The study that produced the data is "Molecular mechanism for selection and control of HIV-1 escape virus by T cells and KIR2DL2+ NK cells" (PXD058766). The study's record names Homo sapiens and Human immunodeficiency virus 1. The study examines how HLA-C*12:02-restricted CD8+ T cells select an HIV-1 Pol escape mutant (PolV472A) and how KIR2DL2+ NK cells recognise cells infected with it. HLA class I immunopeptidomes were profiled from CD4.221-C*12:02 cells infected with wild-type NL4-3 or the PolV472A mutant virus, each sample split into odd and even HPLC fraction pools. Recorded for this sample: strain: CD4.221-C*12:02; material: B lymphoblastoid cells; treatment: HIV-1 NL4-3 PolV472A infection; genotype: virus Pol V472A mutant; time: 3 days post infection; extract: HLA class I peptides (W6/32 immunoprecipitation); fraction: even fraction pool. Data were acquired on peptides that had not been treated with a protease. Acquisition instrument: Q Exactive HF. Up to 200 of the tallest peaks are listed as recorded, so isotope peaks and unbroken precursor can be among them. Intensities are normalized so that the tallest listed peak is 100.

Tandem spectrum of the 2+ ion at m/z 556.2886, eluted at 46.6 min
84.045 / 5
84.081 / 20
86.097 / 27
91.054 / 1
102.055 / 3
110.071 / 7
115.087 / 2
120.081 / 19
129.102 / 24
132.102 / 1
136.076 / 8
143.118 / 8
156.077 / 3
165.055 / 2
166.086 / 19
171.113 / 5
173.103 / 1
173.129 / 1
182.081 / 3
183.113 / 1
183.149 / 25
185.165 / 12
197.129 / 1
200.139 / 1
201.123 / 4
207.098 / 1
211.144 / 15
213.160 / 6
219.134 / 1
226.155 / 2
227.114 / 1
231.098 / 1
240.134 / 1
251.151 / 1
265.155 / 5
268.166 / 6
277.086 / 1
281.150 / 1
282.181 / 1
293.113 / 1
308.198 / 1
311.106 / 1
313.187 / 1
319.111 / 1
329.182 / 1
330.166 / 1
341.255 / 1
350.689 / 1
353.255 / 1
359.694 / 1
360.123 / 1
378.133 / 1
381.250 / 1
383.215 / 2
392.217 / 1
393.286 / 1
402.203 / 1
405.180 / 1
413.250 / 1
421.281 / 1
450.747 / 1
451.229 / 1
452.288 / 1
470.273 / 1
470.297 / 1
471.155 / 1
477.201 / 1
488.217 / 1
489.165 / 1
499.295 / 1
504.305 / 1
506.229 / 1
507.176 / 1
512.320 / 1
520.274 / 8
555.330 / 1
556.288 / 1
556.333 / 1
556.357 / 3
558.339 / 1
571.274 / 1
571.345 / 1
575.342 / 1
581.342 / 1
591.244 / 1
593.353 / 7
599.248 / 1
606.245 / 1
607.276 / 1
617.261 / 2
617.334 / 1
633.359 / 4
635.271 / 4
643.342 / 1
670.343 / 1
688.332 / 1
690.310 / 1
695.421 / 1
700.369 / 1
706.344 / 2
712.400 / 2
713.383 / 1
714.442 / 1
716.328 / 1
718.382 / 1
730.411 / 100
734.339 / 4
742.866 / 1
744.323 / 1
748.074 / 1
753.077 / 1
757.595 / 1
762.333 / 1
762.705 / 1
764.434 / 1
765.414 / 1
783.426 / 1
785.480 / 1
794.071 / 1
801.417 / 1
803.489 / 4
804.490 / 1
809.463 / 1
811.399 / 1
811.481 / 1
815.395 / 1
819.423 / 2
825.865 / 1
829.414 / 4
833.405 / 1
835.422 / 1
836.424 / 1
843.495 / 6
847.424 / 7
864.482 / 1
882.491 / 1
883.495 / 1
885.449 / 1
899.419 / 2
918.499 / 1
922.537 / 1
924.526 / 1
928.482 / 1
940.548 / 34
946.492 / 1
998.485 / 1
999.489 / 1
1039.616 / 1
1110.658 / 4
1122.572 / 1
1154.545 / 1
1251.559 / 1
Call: IVKEM[Oxidation]TEVF - secure
Mass error: -0.4 ppm; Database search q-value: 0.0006; Protein match: Guanine nucleotide-binding protein-like 3-like protein (GNL3L, Q9NVN8); Species: Homo sapiens
Peak labels:
84.05,imm. E-H2O
84.08,imm. K-NH3
86.10,imm. L/I
102.06,imm. E
120.08,imm. F
166.09,y1
185.17,a2
213.16,b2
265.16,y2
330.17,internal TEV
341.26,b3
350.69,b6-H2O²⁺
359.69,b6²⁺
360.12,internal EM[Oxidation]T-H2O
378.13,internal EM[Oxidation]T
405.18,internal KEM[Oxidation]
452.29,b4-H2O
470.30,b4
477.20,internal M[Oxidation]TEV
506.23,internal KEM[Oxidation]T
507.18,internal EM[Oxidation]TE
556.29,prec²⁺
617.33,b5
700.37,b6-H2O
718.38,b6
783.43,b7-CH4SO
819.42,a7
829.41,b7-H2O
835.42,y7-CH4SO
836.42,y7-CH4SO 13C
847.42,b7
882.49,b8-CH4SO
883.50,b8-CH4SO 13C
899.42,y7
918.50,a8
928.48,b8-H2O
946.49,b8
998.49,y8
999.49,y8 13C